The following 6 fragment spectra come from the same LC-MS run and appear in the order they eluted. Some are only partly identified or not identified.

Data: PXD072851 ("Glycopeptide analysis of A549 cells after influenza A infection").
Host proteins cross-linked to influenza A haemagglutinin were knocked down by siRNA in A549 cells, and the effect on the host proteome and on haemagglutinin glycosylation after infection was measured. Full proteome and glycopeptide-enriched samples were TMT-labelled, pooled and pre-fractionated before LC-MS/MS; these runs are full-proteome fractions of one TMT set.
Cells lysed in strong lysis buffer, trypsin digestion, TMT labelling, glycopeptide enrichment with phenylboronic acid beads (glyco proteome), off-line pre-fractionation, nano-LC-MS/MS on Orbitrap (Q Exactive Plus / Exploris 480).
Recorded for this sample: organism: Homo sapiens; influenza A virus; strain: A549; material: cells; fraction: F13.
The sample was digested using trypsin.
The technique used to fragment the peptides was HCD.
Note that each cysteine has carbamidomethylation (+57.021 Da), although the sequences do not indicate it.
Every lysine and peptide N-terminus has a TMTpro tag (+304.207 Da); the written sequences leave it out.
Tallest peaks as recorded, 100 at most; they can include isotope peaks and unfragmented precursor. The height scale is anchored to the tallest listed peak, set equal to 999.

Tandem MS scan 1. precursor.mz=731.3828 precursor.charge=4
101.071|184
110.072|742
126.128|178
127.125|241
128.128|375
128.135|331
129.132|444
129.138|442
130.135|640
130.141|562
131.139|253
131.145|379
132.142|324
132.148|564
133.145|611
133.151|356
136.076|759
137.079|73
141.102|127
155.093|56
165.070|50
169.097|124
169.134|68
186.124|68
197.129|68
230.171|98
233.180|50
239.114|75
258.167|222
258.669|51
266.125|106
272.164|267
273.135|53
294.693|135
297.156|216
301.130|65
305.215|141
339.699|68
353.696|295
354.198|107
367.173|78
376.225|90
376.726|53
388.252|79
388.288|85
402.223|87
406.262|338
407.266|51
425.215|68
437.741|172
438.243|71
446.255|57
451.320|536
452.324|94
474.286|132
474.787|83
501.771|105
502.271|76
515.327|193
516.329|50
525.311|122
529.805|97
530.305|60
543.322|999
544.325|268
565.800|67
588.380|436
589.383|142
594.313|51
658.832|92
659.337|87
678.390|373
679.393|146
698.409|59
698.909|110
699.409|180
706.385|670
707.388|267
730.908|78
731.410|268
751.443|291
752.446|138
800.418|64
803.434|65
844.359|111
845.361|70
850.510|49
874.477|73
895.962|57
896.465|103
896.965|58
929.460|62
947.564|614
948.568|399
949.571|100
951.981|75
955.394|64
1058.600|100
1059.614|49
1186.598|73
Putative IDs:
1. THYPAQQGEYQTHQPVYHK selected as M+2 | confident
Mods: only the fixed ones | Calculated monoisotopic mass: 2919.4913 Da
Ion assignments: [(543.322, "b2"), (136.076, "imm. Y"), (110.072, "imm. H"), (706.385, "b3"), (130.135, "reporter ion"), (947.564, "y5"), (133.145, "reporter ion"), (132.148, "reporter ion"), (130.141, "reporter ion"), (451.320, "y1"), (129.132, "reporter ion"), (129.138, "reporter ion"), (588.380, "y2"), (948.568, "y5 isotope"), (131.145, "reporter ion"), (128.128, "reporter ion"), (678.390, "a3"), (133.151, "reporter ion"), (406.262, "b1"), (128.135, "reporter ion"), (132.142, "reporter ion"), (353.696, "b3^2+"), (751.443, "y3"), (544.325, "b2 isotope"), (272.164, "b2^2+"), (707.388, "b3 isotope"), (131.139, "reporter ion"), (127.125, "reporter ion"), (297.156, "int(PAQ)"), (515.327, "a2"), (101.071, "imm. Q"), (126.128, "reporter ion"), (437.741, "b5^2+"), (679.393, "a3 isotope"), (589.383, "y2 isotope"), (305.215, "tag ion"), (752.446, "y3 isotope"), (294.693, "y2^2+"), (474.286, "y5^2+"), (141.102, "int(PA-CO)"), (169.097, "int(PA)"), (525.311, "b2-H2O"), (354.198, "b3^2+ isotope"), (266.125, "int(HQ)"), (501.771, "b6^2+"), (896.465, "y12^2+ isotope"), (949.571, "y5 2nd isotope"), (1058.600, "y6-NH3"), (529.805, "y6-NH3^2+"), (452.324, "y1 isotope"), (658.832, "b9^2+"), (376.225, "y3^2+"), (659.337, "b9^2+ isotope"), (402.223, "b4^2+"), (474.787, "y5^2+ isotope"), (367.173, "int(QTH)"), (502.271, "b6^2+ isotope"), (239.114, "int(TH)"), (874.477, "b5"), (137.079, "imm. Y isotope"), (438.243, "b5^2+ isotope"), (197.129, "int(PV)"), (169.134, "int(PV-CO)"), (425.215, "int(PAQQ)"), (565.800, "b7^2+"), (803.434, "b4"), (301.130, "int(HY)"), (530.305, "y6-NH3^2+ isotope"), (896.965, "y12^2+ 2nd isotope"), (895.962, "y12^2+"), (376.726, "y3^2+ isotope"), (273.135, "int(HY-CO)"), (594.313, "b8^2+"), (407.266, "b1 isotope"), (516.329, "a2 isotope"), (850.510, "y4")]

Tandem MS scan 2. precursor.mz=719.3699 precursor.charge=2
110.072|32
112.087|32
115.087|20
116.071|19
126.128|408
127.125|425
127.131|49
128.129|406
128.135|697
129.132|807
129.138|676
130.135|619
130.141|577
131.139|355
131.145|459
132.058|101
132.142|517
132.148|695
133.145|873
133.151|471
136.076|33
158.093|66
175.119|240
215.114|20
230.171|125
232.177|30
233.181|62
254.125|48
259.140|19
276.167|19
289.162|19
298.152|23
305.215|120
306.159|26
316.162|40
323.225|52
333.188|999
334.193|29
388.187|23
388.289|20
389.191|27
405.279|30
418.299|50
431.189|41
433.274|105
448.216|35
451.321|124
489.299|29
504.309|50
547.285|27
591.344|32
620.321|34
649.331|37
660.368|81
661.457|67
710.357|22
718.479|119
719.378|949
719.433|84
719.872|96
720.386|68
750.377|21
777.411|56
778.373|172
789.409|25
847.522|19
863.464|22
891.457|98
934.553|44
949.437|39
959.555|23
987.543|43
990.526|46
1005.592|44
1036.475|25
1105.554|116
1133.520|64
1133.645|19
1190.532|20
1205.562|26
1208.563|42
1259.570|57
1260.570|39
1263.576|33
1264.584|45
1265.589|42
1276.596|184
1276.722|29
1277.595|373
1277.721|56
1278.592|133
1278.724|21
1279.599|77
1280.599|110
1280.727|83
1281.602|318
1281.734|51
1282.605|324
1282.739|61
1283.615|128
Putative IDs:
1. PSCEIVDGTR | confident
Mods: only the fixed ones | Calculated monoisotopic mass: 1436.7254 Da
Ion assignments: [(333.188, "y3"), (133.145, "reporter ion"), (129.132, "reporter ion"), (128.135, "reporter ion"), (132.148, "reporter ion"), (129.138, "reporter ion"), (130.135, "reporter ion"), (130.141, "reporter ion"), (132.142, "reporter ion"), (133.151, "reporter ion"), (131.145, "reporter ion"), (127.125, "reporter ion"), (126.128, "reporter ion"), (128.129, "reporter ion"), (131.139, "reporter ion"), (175.119, "y1"), (778.373, "b4"), (305.215, "tag ion"), (1105.554, "b7"), (891.457, "b5"), (660.368, "y6"), (158.093, "y1-NH3"), (127.131, "reporter ion"), (990.526, "b6"), (431.189, "y4-NH3"), (316.162, "y3-NH3"), (949.437, "y8"), (649.331, "b3"), (448.216, "y4"), (112.087, "imm. R-NH3"), (334.193, "y3 isotope"), (489.299, "b2"), (547.285, "y5"), (789.409, "y7"), (1036.475, "y9"), (863.464, "a5"), (750.377, "a4"), (276.167, "y2"), (259.140, "y2-NH3")]

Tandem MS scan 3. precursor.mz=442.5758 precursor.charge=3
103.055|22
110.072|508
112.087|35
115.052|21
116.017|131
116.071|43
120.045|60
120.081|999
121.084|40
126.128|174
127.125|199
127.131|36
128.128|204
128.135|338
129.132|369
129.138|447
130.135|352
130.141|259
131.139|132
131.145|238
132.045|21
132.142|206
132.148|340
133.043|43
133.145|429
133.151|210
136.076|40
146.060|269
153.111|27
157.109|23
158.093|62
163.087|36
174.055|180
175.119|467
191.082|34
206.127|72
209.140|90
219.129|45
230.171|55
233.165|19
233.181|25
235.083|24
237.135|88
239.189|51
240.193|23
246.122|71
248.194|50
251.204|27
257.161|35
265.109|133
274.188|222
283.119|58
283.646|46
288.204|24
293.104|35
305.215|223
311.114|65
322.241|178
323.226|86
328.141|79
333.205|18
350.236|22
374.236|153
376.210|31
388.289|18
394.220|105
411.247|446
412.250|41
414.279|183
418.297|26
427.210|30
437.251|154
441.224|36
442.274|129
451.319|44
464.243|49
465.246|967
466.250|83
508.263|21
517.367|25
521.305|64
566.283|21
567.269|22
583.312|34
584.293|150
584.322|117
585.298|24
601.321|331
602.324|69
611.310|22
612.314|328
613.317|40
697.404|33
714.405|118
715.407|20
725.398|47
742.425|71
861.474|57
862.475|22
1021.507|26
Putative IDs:
1. CFLW(+3.99)HVR | likely
2. CFIW(+3.99)HVR | unlikely
Ion assignments for the leading candidate: [(120.081, "imm. F"), (465.246, "b1"), (110.072, "imm. H"), (175.119, "y1"), (129.138, "reporter ion"), (411.247, "y3"), (133.145, "reporter ion"), (129.132, "reporter ion"), (130.135, "reporter ion"), (132.148, "reporter ion"), (128.135, "reporter ion"), (601.321, "y4"), (612.314, "b2"), (130.141, "reporter ion"), (131.145, "reporter ion"), (305.215, "tag ion"), (274.188, "y2"), (133.151, "reporter ion"), (132.142, "reporter ion"), (128.128, "reporter ion"), (127.125, "reporter ion"), (126.128, "reporter ion"), (437.251, "a1"), (584.293, "y4-NH3"), (131.139, "reporter ion"), (714.405, "y5"), (584.322, "a2"), (394.220, "y3-NH3"), (209.140, "int(HV-CO)"), (237.135, "int(HV)"), (466.250, "b1 isotope"), (328.141, "int(W(+3.99)H)"), (206.127, "y3^2+"), (602.324, "y4 isotope"), (158.093, "y1-NH3"), (861.474, "y6"), (725.398, "b3"), (133.043, "imm. C(cam)"), (412.250, "y3 isotope"), (613.317, "b2 isotope"), (121.084, "imm. F isotope"), (127.131, "reporter ion"), (441.224, "int(LW(+3.99)H)"), (257.161, "y2-NH3"), (112.087, "imm. R-NH3"), (583.312, "y4-H2O"), (697.404, "a3"), (427.210, "int(W(+3.99)HV)"), (585.298, "y4-NH3 isotope"), (157.109, "y1-H2O"), (862.475, "y6 isotope"), (715.407, "y5 isotope")]

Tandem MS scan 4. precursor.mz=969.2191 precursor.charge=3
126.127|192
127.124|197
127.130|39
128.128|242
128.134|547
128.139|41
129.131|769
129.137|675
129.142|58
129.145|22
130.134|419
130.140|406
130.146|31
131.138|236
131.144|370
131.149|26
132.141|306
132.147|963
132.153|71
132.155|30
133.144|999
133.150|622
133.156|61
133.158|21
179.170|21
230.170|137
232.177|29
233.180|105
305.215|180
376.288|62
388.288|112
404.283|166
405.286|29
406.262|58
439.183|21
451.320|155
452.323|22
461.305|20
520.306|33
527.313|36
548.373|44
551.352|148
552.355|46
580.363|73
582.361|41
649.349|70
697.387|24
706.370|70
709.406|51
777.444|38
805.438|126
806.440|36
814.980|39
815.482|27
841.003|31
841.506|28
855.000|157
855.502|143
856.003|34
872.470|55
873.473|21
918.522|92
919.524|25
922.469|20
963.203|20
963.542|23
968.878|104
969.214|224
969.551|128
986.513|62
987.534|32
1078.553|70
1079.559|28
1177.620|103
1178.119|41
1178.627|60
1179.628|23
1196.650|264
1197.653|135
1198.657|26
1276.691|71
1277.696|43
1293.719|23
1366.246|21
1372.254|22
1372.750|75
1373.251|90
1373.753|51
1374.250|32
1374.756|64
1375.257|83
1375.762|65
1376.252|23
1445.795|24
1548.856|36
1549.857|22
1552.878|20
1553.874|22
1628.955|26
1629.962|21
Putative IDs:
1. TNEGVLCVVKPLNYEEK selected as M+1 | confident
Mods: only the fixed ones | Calculated monoisotopic mass: 2903.6248 Da
Ion assignments: [(133.144, "reporter ion"), (132.147, "reporter ion"), (129.131, "reporter ion"), (129.137, "reporter ion"), (133.150, "reporter ion"), (128.134, "reporter ion"), (130.134, "reporter ion"), (130.140, "reporter ion"), (131.144, "reporter ion"), (132.141, "reporter ion"), (1196.650, "y7"), (128.128, "reporter ion"), (131.138, "reporter ion"), (969.214, "prec^3+ isotope"), (127.124, "reporter ion"), (126.127, "reporter ion"), (305.215, "tag ion"), (855.000, "b10^2+"), (451.320, "y1"), (855.502, "b10^2+ isotope"), (1197.653, "y7 isotope"), (969.551, "prec^3+ 2nd isotope"), (805.438, "b5"), (968.878, "prec^3+"), (1177.620, "b8"), (918.522, "b6"), (580.363, "y2"), (132.153, "reporter ion"), (1276.691, "b9"), (1078.553, "b7"), (649.349, "b3"), (706.370, "b4"), (986.513, "y5"), (133.156, "reporter ion"), (1178.627, "b8 isotope"), (406.262, "b1"), (129.142, "reporter ion"), (872.470, "y4"), (709.406, "y3"), (1277.696, "b9 isotope"), (128.139, "reporter ion"), (127.130, "reporter ion"), (814.980, "y8^2+"), (777.444, "a5"), (806.440, "b5 isotope"), (856.003, "b10^2+ 2nd isotope"), (520.306, "b2"), (130.146, "reporter ion"), (132.155, "reporter ion"), (1079.559, "b7 isotope"), (815.482, "y8^2+ isotope"), (131.149, "reporter ion"), (1198.657, "y7 2nd isotope"), (1628.955, "y8"), (919.524, "b6 isotope"), (963.542, "prec-NH3^3+ isotope"), (1179.628, "b8 2nd isotope"), (452.323, "y1 isotope"), (129.145, "reporter ion"), (873.473, "y4 isotope"), (1629.962, "y8 isotope"), (963.203, "prec-NH3^3+")]

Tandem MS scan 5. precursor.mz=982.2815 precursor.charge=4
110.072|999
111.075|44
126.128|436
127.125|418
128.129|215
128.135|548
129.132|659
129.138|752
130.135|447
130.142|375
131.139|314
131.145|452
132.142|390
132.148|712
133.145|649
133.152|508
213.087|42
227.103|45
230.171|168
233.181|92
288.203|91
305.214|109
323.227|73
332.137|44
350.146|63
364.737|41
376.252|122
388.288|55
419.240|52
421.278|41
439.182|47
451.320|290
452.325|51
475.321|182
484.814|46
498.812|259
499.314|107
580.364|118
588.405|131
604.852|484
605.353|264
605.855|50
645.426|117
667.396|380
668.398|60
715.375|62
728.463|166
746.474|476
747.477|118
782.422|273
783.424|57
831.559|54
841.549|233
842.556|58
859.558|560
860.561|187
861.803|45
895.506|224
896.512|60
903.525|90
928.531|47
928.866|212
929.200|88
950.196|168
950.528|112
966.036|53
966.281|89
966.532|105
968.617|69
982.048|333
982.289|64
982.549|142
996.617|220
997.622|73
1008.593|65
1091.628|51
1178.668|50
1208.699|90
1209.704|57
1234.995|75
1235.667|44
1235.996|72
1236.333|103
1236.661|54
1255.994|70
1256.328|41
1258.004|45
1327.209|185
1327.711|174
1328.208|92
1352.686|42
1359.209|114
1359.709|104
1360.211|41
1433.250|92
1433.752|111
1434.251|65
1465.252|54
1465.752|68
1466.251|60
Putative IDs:
1. AVLGTIHPDPEIEESKQETSM(+15.99)ILDSEK selected as M+1 | confident
Mods: oxidation on M21 | Calculated monoisotopic mass: 3924.0860 Da
Ion assignments: [(110.072, "imm. H"), (129.138, "reporter ion"), (132.148, "reporter ion"), (129.132, "reporter ion"), (133.145, "reporter ion"), (859.558, "b6"), (128.135, "reporter ion"), (133.152, "reporter ion"), (604.852, "b9^2+"), (746.474, "b5"), (131.145, "reporter ion"), (130.135, "reporter ion"), (126.128, "reporter ion"), (127.125, "reporter ion"), (132.142, "reporter ion"), (667.396, "y3"), (130.142, "reporter ion"), (131.139, "reporter ion"), (451.320, "y1"), (782.422, "y4"), (605.353, "b9^2+ isotope"), (498.812, "b7^2+"), (841.549, "b6-H2O"), (895.506, "y5"), (996.617, "b7"), (128.129, "reporter ion"), (860.561, "b6 isotope"), (1327.209, "y18-CH4SO^2+"), (475.321, "b2"), (1327.711, "y18-CH4SO^2+ isotope"), (728.463, "b5-H2O"), (588.405, "b3"), (376.252, "b1"), (747.477, "b5 isotope"), (580.364, "y2"), (645.426, "b4"), (1359.209, "y18^2+"), (1433.752, "y20-CH4SO^2+ isotope"), (305.214, "tag ion"), (499.314, "b7^2+ isotope"), (966.532, "prec-CH4SO^4+ 2nd isotope"), (1359.709, "y18^2+ isotope"), (1433.250, "y20-CH4SO^2+"), (1328.208, "y18-CH4SO^2+ 2nd isotope"), (1208.699, "b9"), (966.281, "prec-CH4SO^4+ isotope"), (997.622, "b7 isotope"), (968.617, "a7"), (1465.752, "y20^2+ isotope"), (1434.251, "y20-CH4SO^2+ 2nd isotope"), (1008.593, "y6"), (350.146, "int(HPD)"), (1466.251, "y20^2+ 2nd isotope"), (896.512, "y5 isotope"), (668.398, "y3 isotope"), (842.556, "b6-H2O isotope"), (1209.704, "b9 isotope"), (783.424, "y4 isotope"), (1465.252, "y20^2+"), (831.559, "a6"), (966.036, "prec-CH4SO^4+"), (1091.628, "y7-CH4SO"), (452.325, "y1 isotope"), (1178.668, "y8-CH4SO"), (605.855, "b9^2+ 2nd isotope"), (439.182, "int(PDPE)"), (227.103, "int(PE)"), (111.075, "imm. H isotope"), (213.087, "int(PD)"), (1360.211, "y18^2+ 2nd isotope")]

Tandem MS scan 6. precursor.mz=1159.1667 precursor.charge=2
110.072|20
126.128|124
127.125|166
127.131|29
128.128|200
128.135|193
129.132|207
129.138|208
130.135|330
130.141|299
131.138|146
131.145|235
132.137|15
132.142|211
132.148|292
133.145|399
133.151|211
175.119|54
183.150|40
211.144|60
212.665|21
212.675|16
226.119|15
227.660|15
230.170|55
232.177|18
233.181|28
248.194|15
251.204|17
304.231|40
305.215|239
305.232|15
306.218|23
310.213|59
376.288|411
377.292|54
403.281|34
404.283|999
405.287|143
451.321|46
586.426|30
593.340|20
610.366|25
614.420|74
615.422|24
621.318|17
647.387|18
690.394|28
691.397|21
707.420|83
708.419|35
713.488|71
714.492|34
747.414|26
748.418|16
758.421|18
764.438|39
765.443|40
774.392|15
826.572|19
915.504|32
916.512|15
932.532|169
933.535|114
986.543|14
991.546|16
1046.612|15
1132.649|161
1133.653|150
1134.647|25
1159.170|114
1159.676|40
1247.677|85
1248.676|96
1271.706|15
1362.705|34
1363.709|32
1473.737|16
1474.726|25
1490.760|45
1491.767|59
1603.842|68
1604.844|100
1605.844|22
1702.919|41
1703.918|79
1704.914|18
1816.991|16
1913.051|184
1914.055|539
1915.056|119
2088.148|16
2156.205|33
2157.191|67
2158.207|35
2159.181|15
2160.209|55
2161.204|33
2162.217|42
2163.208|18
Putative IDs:
1. VPIVIQDDSLPAGPPPQIR selected as M+1 | confident
Mods: only the fixed ones | Calculated monoisotopic mass: 2315.3174 Da
Ion assignments: [(404.283, "b1"), (1914.055, "y18 isotope"), (376.288, "a1"), (133.145, "reporter ion"), (130.135, "reporter ion"), (130.141, "reporter ion"), (132.148, "reporter ion"), (305.215, "tag ion"), (131.145, "reporter ion"), (133.151, "reporter ion"), (132.142, "reporter ion"), (129.138, "reporter ion"), (129.132, "reporter ion"), (128.128, "reporter ion"), (128.135, "reporter ion"), (1913.051, "y18"), (932.532, "y9"), (127.125, "reporter ion"), (1132.649, "y11"), (1133.653, "y11 isotope"), (131.138, "reporter ion"), (405.287, "b1 isotope"), (126.128, "reporter ion"), (1915.056, "y18 2nd isotope"), (933.535, "y9 isotope"), (1604.844, "y15 isotope"), (1248.676, "y12 isotope"), (1247.677, "y12"), (707.420, "y6"), (1703.918, "y16 isotope"), (614.420, "b3"), (713.488, "b4"), (1603.842, "y15"), (211.144, "int(PI)"), (310.213, "int(PIV)"), (1491.767, "y14 isotope"), (377.292, "a1 isotope"), (175.119, "y1"), (1490.760, "y14"), (1702.919, "y16"), (183.150, "int(PI-CO)"), (765.443, "y7 isotope"), (764.438, "y7"), (708.419, "y6 isotope"), (1362.705, "y13"), (714.492, "b4 isotope"), (1363.709, "y13 isotope"), (915.504, "y9-NH3"), (586.426, "a3"), (127.131, "reporter ion"), (690.394, "y6-NH3"), (747.414, "y7-NH3"), (1134.647, "y11 2nd isotope"), (610.366, "y5"), (615.422, "b3 isotope"), (306.218, "tag ion isotope"), (1605.844, "y15 2nd isotope"), (691.397, "y6-NH3 isotope"), (593.340, "y5-NH3"), (826.572, "b5"), (1704.914, "y16 2nd isotope"), (1473.737, "y14-NH3"), (748.418, "y7-NH3 isotope"), (1271.706, "b9"), (132.137, "reporter ion"), (226.119, "int(PQ)"), (916.512, "y9-NH3 isotope")]